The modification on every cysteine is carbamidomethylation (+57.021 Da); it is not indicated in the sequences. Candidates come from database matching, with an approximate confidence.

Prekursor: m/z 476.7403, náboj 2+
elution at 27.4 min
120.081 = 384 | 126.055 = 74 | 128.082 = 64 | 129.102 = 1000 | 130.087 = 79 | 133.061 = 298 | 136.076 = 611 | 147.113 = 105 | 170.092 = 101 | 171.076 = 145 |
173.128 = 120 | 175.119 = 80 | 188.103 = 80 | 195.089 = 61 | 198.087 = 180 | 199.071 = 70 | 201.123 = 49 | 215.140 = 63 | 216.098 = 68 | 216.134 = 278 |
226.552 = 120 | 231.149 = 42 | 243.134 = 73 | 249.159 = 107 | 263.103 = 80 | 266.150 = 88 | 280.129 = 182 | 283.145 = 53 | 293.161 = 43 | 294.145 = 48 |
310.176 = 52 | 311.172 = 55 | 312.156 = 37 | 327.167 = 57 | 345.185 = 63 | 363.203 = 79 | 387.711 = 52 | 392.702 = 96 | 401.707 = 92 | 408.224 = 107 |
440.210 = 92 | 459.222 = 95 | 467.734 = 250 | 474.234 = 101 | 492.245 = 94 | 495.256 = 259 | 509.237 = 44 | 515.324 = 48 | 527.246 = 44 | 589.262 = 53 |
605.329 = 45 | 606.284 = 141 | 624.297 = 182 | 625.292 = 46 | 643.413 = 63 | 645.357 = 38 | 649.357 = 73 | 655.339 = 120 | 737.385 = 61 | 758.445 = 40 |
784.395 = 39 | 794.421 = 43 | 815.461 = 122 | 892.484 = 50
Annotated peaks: 120.081 F immonium, 133.061 y1, 188.103 a2, 198.087 b2-H2O, 199.071 b2-NH3, 216.098 b2, 263.103 y2-NH3, 280.129 y2, 311.172 b3-H2O, 312.156 b3-NH3, 363.203 int SKF, 401.707 b7-H2O 2+, 408.224 y3, 440.210 b4-H2O, 467.734 precursor-H2O 2+, 492.245 int ESKF, 495.256 y4, 527.246 b5-H2O, 606.284 y5-H2O, 624.297 y5, 655.339 b6-H2O, 737.385 y6
Candidate: QSLESKFN - confident
PTMs: none | Formula: C41H65N11O15 | Precursor mass error: -0.1 ppm | Share of listed intensity explained: 39% | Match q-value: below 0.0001 | Source protein: Small ribosomal subunit protein uS3 (rpsC, H9UD91) | Position in protein: 89-96 | Peptide ends: one end was not made by the enzyme | Stretches of unproven order: Q1-S2

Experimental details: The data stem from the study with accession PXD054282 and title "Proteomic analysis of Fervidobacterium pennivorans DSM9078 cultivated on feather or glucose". Organism: Fervidobacterium pennivorans DSM 9078. The proteins were cleaved with trypsin. The mass spectrometer was Orbitrap Exploris 480.